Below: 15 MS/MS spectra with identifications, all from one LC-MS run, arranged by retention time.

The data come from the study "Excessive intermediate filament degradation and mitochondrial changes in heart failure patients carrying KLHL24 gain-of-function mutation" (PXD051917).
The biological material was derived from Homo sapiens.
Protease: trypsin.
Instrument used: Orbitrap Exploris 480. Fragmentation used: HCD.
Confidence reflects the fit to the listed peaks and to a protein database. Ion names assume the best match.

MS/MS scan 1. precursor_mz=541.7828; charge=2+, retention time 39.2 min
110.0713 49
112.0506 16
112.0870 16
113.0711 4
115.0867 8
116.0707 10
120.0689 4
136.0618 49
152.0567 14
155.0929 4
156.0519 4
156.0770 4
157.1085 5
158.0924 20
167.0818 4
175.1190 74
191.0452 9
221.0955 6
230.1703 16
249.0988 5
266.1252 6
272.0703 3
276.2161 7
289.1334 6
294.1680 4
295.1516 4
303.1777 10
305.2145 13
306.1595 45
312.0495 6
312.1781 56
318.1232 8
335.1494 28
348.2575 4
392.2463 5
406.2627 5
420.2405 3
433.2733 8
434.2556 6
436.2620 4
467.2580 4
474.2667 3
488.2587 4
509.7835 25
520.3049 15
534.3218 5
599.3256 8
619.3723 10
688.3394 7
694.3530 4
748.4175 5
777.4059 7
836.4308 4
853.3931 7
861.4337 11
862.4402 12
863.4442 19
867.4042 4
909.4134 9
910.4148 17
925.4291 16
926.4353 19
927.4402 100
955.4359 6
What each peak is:
y1 +R	175.1190
y2 +C[Carbamidomethyl]	335.1494
b1 +[TMTpro]-S	392.2463
b3 +GA	520.3049
b4 +V	619.3723
b5 +E	748.4175
y1-H2O	157.1085
y1-NH3	158.0924
y2-NH3	318.1232
immonium R-NH3	112.0870
whole tag	305.2145
Suggested sequence: [TMTpro]-SGAVEC[Carbamidomethyl]R
Confidence in the match: probable

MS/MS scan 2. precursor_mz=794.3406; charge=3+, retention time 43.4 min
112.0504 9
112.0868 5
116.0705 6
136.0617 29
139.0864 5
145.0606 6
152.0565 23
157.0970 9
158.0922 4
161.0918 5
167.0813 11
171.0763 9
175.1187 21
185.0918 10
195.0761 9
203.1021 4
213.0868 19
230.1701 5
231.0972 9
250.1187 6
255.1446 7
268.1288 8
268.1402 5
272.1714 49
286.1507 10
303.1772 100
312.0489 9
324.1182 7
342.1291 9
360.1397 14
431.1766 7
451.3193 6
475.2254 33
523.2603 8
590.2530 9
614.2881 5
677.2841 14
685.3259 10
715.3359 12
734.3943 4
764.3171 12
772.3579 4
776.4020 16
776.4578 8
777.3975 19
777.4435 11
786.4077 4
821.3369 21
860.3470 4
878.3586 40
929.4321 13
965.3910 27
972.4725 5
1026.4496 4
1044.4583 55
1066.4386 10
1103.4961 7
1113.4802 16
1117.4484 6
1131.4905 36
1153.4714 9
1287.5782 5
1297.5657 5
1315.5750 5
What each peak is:
y1 +R	175.1187
y2 +Q	303.1772
y4 +GD	475.2254
y5 +D	590.2530
y6 +S	677.2841
y7 +S	764.3171
y8 +G	821.3369
y9 +G	878.3586
y10 +S	965.3910
y11 +T	1066.4386
y12 +S	1153.4714
b2 +[Acetyl]-ST	231.0972
b3 +E	360.1397
b4 +A	431.1766
b6 +QR	715.3359
b8 +VD	929.4321
b9 +D	1044.4583
b10 +S	1131.4905
b12 +PS	1315.5750
y1-NH3	158.0922
y2-NH3	286.1507
y9-H2O	860.3470
b2-H2O	213.0868
b3-H2O	342.1291
b9-H2O	1026.4496
b10-H2O	1113.4802
b12-H2O	1297.5657
a2	203.1021
a10	1103.4961
a12	1287.5782
int SG	145.0606
int SP-CO	157.0970
int SP-H2O	167.0813
int SP	185.0918
immonium R-NH3	112.0868
Suggested sequence: [Acetyl]-STEAQRVDDSPSTSGGSSDGDQR
Confidence in the match: confident

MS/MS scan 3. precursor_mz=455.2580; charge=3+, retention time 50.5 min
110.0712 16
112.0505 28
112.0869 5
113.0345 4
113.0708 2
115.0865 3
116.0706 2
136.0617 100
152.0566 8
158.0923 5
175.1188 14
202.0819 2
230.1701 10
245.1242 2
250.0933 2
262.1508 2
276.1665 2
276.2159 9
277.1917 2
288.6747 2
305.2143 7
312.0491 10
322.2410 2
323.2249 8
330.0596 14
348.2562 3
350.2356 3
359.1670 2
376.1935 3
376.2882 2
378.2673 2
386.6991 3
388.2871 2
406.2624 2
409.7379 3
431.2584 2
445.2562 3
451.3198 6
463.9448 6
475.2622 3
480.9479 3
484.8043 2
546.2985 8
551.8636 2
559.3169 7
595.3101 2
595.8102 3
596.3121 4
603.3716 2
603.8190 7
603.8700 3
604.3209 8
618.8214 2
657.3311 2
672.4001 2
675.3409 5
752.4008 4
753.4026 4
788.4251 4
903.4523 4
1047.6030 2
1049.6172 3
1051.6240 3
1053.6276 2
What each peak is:
y1 +R	175.1188
y2 +S	262.1508
y3 +N	376.1935
y4 +V	475.2622
y5 +A	546.2985
y6 +E	675.3409
y7 +L	788.4251
y8 +D	903.4523
b2²⁺ +[TMTpro]-RD	288.6747
b4²⁺ +LE	409.7379
b5²⁺ +A	445.2562
y1-NH3	158.0923
y2-NH3	245.1242
y3-NH3	359.1670
y6-H2O	657.3311
b2-NH3	559.3169
b3-NH3	672.4001
immonium R-NH3	112.0869
whole tag	305.2143
Suggested sequence: [TMTpro]-RDLEAVNSR
Confidence in the match: confident

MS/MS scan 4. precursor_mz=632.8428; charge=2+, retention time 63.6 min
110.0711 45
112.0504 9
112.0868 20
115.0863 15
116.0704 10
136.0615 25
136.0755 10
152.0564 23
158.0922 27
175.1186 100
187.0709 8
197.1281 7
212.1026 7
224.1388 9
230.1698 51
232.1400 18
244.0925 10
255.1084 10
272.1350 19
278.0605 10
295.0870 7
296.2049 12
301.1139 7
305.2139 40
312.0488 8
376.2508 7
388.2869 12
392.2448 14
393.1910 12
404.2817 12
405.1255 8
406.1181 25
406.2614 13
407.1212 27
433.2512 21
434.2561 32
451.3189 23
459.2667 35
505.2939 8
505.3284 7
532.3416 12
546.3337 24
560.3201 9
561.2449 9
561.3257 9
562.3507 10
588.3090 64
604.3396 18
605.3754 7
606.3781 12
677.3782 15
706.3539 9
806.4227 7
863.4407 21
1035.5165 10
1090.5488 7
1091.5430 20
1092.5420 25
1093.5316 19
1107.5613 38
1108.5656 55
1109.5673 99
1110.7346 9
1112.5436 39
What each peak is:
y1 +R	175.1186
y4 +GLN	459.2667
y5 +E	588.3090
b1 +[TMTpro]-S	392.2448
b2 +L	505.3284
b3 +G	562.3507
b4 +D	677.3782
b5 +E	806.4227
b6 +G	863.4407
y1-NH3	158.0922
y2-NH3	272.1350
immonium R-NH3	112.0868
whole tag	305.2139
Suggested sequence: [TMTpro]-SLGDEGLNR
Confidence in the match: confident

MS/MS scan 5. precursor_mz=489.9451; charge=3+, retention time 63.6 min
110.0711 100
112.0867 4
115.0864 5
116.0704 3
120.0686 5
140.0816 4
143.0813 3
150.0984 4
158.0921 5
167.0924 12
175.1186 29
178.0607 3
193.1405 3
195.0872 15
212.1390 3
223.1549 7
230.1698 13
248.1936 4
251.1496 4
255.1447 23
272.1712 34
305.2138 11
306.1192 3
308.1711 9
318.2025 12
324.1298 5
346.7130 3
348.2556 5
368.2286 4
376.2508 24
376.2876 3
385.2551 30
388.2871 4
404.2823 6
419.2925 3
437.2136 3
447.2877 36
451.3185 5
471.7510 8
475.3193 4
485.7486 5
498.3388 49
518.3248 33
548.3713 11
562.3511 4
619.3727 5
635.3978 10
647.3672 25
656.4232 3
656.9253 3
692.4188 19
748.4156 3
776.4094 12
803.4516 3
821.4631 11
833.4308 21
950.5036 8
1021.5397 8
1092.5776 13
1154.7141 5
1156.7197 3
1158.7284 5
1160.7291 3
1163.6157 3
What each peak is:
y1 +R	175.1186
y2 +P	272.1712
y3 +I	385.2551
y4 +I	498.3388
y5 +H	635.3978
y5²⁺	318.2025
y6 +G	692.4188
y6²⁺	346.7130
y7 +E	821.4631
y8 +E	950.5036
y9 +A	1021.5397
y10 +A	1092.5776
b1 +[TMTpro]-A	376.2508
b2 +A	447.2877
b3 +A	518.3248
b4 +E	647.3672
b5 +E	776.4094
b6 +G	833.4308
b7²⁺ +H	485.7486
y1-NH3	158.0921
y2-NH3	255.1447
y3-NH3	368.2286
y7-H2O	803.4516
a1	348.2556
a2	419.2925
a4	619.3727
a5	748.4156
int AA-CO	115.0864
int AA	143.0813
int GH-CO	167.0924
int GH	195.0872
int HI-CO	223.1549
int HI	251.1496
int EGH-H2O	306.1192
int GHI	308.1711
int EGH	324.1298
int EGHI	437.2136
immonium H	110.0711
immonium R-NH3	112.0867
whole tag	305.2138
Suggested sequence: [TMTpro]-AAAEEGHIIPR
Confidence in the match: confident

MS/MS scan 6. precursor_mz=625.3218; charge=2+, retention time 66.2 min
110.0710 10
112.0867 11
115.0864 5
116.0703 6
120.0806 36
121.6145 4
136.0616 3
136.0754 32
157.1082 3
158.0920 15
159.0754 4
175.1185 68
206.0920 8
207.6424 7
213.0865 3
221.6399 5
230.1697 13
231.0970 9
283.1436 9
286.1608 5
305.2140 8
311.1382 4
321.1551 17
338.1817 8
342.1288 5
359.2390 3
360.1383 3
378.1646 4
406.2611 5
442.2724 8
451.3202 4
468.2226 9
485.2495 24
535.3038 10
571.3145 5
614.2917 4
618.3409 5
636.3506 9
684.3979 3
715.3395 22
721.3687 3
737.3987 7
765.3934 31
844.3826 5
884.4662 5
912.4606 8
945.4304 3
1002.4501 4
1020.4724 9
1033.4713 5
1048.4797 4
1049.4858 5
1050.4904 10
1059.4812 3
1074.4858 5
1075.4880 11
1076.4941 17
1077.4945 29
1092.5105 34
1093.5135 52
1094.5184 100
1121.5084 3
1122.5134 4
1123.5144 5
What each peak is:
y1 +R	175.1185
y2 +Y	338.1817
y3 +F	485.2495
y4 +E	614.2917
y5 +T	715.3395
y6 +E	844.3826
b1 +[TMTpro]-T	406.2611
b2 +E	535.3038
b3 +T	636.3506
b4 +E	765.3934
b5 +F	912.4606
y1-H2O	157.1082
y1-NH3	158.0920
y2-NH3	321.1551
y3-NH3	468.2226
b3-H2O	618.3409
a4	737.3987
a5	884.4662
int ETE-H2O	342.1288
int ETE	360.1383
int TEF	378.1646
immonium R-NH3	112.0867
immonium F	120.0806
immonium Y	136.0754
whole tag	305.2140
Suggested sequence: [TMTpro]-TETEFYR
Confidence in the match: confident

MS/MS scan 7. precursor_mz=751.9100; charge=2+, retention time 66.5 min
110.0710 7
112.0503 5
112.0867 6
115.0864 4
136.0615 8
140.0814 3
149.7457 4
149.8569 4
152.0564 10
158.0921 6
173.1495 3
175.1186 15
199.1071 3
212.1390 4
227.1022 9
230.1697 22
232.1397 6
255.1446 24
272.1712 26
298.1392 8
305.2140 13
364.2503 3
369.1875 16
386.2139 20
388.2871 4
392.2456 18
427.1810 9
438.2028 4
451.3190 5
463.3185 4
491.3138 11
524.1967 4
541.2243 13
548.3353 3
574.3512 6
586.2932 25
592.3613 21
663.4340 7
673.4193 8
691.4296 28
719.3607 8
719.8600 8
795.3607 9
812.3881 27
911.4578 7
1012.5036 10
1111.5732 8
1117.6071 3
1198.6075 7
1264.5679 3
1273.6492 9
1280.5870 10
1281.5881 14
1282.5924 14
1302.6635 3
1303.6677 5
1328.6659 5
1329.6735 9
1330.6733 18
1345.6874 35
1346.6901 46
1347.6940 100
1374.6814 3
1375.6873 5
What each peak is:
y1 +R	175.1186
y2 +P	272.1712
y3 +N	386.2139
y5 +AE	586.2932
y7 +PE	812.3881
y8 +V	911.4578
y9 +T	1012.5036
y10 +V	1111.5732
b1 +[TMTpro]-S	392.2456
b2 +V	491.3138
b3 +T	592.3613
b4 +V	691.4296
b8	1117.6071
y1-NH3	158.0921
y2-NH3	255.1446
y3-NH3	369.1875
y7-NH3	795.3607
b3-H2O	574.3512
b4-H2O	673.4193
a1	364.2503
a2	463.3185
a4	663.4340
int PEA	298.1392
int PEAE	427.1810
int PEAEN	541.2243
immonium R-NH3	112.0867
whole tag	305.2140
Suggested sequence: [TMTpro]-SVTVPEAENPR
Confidence in the match: confident

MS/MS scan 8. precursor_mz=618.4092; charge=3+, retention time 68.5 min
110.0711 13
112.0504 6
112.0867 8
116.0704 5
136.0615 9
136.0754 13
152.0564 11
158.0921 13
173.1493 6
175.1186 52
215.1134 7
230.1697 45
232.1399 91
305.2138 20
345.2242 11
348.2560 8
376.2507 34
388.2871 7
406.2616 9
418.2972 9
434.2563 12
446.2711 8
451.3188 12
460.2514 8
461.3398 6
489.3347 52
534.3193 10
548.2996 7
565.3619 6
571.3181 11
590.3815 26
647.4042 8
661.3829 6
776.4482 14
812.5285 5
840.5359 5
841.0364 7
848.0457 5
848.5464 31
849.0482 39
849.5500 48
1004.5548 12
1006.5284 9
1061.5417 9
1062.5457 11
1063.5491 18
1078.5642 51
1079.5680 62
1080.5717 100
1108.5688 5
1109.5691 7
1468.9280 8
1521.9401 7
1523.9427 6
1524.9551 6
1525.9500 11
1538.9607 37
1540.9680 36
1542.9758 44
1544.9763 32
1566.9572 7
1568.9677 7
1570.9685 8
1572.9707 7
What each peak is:
y1 +R	175.1186
y3 +AV	345.2242
y5 +PE	571.3181
b1 +[TMTpro]-L	418.2972
y1-NH3	158.0921
immonium R-NH3	112.0867
whole tag	305.2138
Suggested sequence: [TMTpro]-LK[TMTpro]K[TMTpro]PEAVR
Confidence in the match: probable

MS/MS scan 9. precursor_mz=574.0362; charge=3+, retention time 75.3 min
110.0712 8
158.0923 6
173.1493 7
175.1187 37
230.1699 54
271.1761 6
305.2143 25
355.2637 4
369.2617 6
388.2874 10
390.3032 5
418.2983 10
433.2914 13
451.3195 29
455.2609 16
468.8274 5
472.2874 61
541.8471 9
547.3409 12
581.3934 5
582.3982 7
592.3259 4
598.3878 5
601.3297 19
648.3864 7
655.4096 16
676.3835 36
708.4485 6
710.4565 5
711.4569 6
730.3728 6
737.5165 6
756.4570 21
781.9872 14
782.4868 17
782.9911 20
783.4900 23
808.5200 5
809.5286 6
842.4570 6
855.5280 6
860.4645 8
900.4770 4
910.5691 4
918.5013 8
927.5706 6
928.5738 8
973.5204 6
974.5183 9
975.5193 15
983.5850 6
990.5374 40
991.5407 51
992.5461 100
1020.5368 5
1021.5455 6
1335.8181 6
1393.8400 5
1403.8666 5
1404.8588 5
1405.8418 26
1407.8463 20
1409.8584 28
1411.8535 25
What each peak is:
y1 +K[TMTpro]	451.3195
y2 +F	598.3878
y3 +G	655.4096
y4 +T	756.4570
y5 +V	855.5280
y6 +Q	983.5850
b1 +[TMTpro]-K[TMTpro]	737.5165
b1²⁺	369.2617
b2²⁺ +Q	433.2914
whole tag	305.2143
Suggested sequence: [TMTpro]-K[TMTpro]QVTGFK[TMTpro]
Confidence in the match: probable

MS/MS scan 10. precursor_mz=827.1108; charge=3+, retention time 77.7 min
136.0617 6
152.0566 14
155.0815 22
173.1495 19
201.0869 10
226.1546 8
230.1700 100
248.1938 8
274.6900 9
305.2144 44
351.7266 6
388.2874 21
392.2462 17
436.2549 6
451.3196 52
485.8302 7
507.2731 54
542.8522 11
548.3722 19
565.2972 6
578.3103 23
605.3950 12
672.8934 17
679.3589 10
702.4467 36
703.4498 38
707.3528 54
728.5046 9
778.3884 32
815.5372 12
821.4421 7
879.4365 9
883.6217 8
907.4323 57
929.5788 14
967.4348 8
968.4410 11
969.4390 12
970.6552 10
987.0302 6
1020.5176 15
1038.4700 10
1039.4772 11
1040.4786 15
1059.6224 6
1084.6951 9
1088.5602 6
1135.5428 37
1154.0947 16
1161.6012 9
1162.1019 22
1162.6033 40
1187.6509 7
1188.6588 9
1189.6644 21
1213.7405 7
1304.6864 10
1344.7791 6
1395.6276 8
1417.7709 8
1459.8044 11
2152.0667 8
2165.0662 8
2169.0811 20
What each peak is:
y1 +K[TMTpro]	451.3196
y2 +K[TMTpro]	883.6217
y3 +S	970.6552
y3²⁺	485.8302
y4 +N	1084.6951
y4²⁺	542.8522
y5 +E	1213.7405
y6 +M	1344.7791
y6²⁺	672.8934
y7 +D	1459.8044
y12²⁺	987.0302
b1 +[TMTpro]-S	392.2462
b2 +D	507.2731
b3 +A	578.3103
b4 +E	707.3528
b5 +A	778.3884
b6 +E	907.4323
b7 +I	1020.5176
b8 +D	1135.5428
b10 +ME	1395.6276
a4	679.3589
a6	879.4365
parent-NH3³⁺	821.4421
whole tag	305.2144
Suggested sequence: [TMTpro]-SDAEAEIDMENSK[TMTpro]K[TMTpro]
Confidence in the match: confident
Looks chimeric with: [TMTpro]-MEEESGAPGVPSGNGAPGPK[TMTpro], 3+, precursor 826.09. Ions: y2 548.3722, b2 565.2972, y3 605.3950, y4 702.4467, b6 967.4348, b7 1038.4700

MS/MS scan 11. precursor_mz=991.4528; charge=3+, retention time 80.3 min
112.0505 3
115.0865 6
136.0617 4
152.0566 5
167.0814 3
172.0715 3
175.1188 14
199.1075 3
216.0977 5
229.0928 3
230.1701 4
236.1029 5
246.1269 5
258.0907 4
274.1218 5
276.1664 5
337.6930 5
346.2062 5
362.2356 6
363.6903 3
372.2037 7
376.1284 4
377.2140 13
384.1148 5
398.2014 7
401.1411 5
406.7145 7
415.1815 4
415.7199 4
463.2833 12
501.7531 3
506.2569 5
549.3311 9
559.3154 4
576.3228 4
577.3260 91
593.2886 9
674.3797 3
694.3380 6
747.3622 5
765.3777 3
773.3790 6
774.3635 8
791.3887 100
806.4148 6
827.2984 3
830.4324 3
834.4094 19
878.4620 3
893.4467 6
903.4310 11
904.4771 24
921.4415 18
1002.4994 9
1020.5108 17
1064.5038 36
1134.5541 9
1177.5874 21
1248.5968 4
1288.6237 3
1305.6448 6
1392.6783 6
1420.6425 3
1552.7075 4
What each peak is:
y1 +R	175.1188
y2 +T	276.1664
y3 +T	377.2140
y4 +E	506.2569
y5 +S	593.2886
y6 +T	694.3380
y7 +P	791.3887
y8 +L	904.4771
y9 +C[Carbamidomethyl]	1064.5038
y10 +L	1177.5874
y11 +Q	1305.6448
y12 +S	1392.6783
y13 +C[Carbamidomethyl]	1552.7075
b1 +[TMTpro]-G	362.2356
b2 +T	463.2833
b3 +N	577.3260
b4 +P	674.3797
b5 +C[Carbamidomethyl]	834.4094
b6 +S	921.4415
b7 +V	1020.5108
b8 +N	1134.5541
b9 +N	1248.5968
b11 +GD	1420.6425
y7-H2O	773.3790
y7-NH3	774.3635
y11-NH3	1288.6237
b3-H2O	559.3154
b6-H2O	903.4310
b7-H2O	1002.4994
a3	549.3311
a5	806.4148
a6	893.4467
int NG	172.0715
int PT	199.1075
int TN	216.0977
int NN	229.0928
int LC[Carbamidomethyl]-CO	246.1269
int PC[Carbamidomethyl]	258.0907
int LC[Carbamidomethyl]	274.1218
int C[Carbamidomethyl]SQ	376.1284
int NNGD	401.1411
int PTSE	415.1815
Suggested sequence: [TMTpro]-GTNPC[Carbamidomethyl]SVNNGDC[Carbamidomethyl]SQLC[Carbamidomethyl]LPTSETTR
Confidence in the match: confident

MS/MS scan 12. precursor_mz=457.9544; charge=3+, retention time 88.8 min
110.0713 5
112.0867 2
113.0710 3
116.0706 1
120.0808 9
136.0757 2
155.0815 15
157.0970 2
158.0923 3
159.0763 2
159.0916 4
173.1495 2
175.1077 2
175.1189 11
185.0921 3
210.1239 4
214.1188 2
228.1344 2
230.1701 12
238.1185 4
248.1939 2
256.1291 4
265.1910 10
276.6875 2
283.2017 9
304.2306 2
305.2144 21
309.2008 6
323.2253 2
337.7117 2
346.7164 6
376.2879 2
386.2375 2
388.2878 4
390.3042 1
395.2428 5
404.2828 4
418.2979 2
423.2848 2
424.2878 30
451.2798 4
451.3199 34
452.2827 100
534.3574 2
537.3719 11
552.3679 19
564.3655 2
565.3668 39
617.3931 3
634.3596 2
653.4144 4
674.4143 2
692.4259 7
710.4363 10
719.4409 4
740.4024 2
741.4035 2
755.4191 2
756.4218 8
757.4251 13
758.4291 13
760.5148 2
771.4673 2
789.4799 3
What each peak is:
y1 +K[TMTpro]	451.3199
y2 +T	552.3679
y2²⁺	276.6875
y3 +T	653.4144
y4 +G	710.4363
b1 +[TMTpro]-F	452.2827
b2 +I	565.3668
b4 +PG	719.4409
y2-H2O	534.3574
y4-H2O	692.4259
y4-H2O²⁺	346.7164
y5-H2O	789.4799
y5-H2O²⁺	395.2428
a1	424.2878
a2	537.3719
int PG	155.0815
int GT	159.0763
int PGT-H2O	238.1185
int PGT	256.1291
immonium F	120.0808
whole tag	305.2144
Suggested sequence: [TMTpro]-FIPGTTK[TMTpro]
Confidence in the match: confident

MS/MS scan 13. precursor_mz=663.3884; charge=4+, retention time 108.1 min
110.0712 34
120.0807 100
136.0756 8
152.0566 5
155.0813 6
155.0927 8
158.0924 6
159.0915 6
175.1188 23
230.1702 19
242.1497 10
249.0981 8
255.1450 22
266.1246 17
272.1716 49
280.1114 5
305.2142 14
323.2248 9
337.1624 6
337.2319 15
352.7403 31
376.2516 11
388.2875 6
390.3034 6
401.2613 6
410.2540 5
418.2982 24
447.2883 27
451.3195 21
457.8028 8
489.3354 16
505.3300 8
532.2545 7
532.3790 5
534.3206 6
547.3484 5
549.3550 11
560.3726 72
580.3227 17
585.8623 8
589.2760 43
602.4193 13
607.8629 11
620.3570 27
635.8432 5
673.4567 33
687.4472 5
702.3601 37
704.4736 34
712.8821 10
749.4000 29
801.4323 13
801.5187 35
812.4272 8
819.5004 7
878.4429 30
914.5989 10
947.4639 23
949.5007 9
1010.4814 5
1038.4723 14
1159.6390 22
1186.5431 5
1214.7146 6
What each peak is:
y1 +R	175.1188
y3 +PK[TMTpro]	704.4736
y3²⁺	352.7403
y4 +D	819.5004
y4²⁺	410.2540
y7 +PQD	1159.6390
y7²⁺	580.3227
y9²⁺ +HQ	712.8821
y11²⁺ +AQ	812.4272
b1 +[TMTpro]-A	376.2516
b2 +A	447.2883
b3 +L	560.3726
b4 +L	673.4567
b5 +Q	801.5187
b6 +L	914.5989
y1-NH3	158.0924
y3-NH3	687.4472
y8-NH3²⁺	635.8432
a3	532.3790
int AQH	337.1624
immonium H	110.0712
whole tag	305.2142
Suggested sequence: [TMTpro]-AALLQLLAQHQPQDDPK[TMTpro]R
Confidence in the match: confident
Looks chimeric with: [TMTpro]-ISDEEC[Carbamidomethyl]FVLGMEPR, 3+, precursor 662.66. Ions: y2 272.1716, b2 505.3300, y4 532.2545, y5 589.2760, b3 620.3570, y6 702.3601, b4 749.4000, y7 801.4323, b5 878.4429, b6 1038.4723

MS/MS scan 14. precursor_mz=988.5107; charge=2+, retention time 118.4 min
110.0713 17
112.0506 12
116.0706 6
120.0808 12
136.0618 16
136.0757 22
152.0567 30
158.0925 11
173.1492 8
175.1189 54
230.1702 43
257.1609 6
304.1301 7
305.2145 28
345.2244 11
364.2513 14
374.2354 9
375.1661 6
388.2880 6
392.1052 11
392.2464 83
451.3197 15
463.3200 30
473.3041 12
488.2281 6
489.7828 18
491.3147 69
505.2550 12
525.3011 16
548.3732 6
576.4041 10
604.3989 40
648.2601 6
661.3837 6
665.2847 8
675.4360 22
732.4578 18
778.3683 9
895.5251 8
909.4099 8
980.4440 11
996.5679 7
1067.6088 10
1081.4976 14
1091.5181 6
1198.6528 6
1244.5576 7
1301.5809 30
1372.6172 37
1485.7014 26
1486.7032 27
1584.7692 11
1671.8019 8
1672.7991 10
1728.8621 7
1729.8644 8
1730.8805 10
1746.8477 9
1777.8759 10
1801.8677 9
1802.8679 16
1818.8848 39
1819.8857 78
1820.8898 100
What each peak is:
y1 +R	175.1189
y3 +AV	345.2244
y4 +C[Carbamidomethyl]	505.2550
y5 +C[Carbamidomethyl]	665.2847
y6 +L	778.3683
y7 +M	909.4099
y8 +A	980.4440
y9 +T	1081.4976
y10 +Y	1244.5576
y11 +G	1301.5809
y12 +A	1372.6172
y13 +I	1485.7014
y14 +V	1584.7692
b1 +[TMTpro]-S	392.2464
b2 +V	491.3147
b3 +I	604.3989
b4 +A	675.4360
b5 +G	732.4578
b6 +Y	895.5251
b7 +T	996.5679
b8 +A	1067.6088
b9 +M	1198.6528
y1-NH3	158.0925
y2-NH3	257.1609
y4-NH3	488.2281
y5-NH3	648.2601
b2-H2O	473.3041
a1	364.2513
a2	463.3200
a3	576.4041
int TAM	304.1301
int C[Carbamidomethyl]C[Carbamidomethyl]A	392.1052
immonium Y	136.0757
whole tag	305.2145
y13+i	1486.7032
Suggested sequence: [TMTpro]-SVIAGYTAMLC[Carbamidomethyl]C[Carbamidomethyl]AVR
Confidence in the match: confident

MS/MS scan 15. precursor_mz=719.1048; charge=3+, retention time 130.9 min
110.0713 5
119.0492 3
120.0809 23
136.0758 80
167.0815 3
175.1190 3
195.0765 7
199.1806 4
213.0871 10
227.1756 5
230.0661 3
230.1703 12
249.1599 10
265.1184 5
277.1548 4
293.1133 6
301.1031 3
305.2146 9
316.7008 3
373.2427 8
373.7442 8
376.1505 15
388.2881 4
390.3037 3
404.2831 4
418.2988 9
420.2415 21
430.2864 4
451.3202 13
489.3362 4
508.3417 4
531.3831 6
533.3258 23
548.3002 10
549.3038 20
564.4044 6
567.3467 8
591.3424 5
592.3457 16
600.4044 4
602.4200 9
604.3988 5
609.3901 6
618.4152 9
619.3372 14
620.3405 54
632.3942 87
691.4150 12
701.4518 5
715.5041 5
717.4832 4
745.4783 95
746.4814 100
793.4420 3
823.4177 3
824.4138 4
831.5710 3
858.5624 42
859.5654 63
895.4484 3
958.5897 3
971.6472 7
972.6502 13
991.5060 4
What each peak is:
y1 +K[TMTpro]	451.3202
y2 +G	508.3417
y3 +T	609.3901
b2 +[TMTpro]-AL	489.3362
b3 +L	602.4200
b4 +L	715.5041
b6 +NE	958.5897
immonium F	120.0809
whole tag	305.2146
Suggested sequence: [TMTpro]-ALLLNELGGFTITGK[TMTpro]
Confidence in the match: probable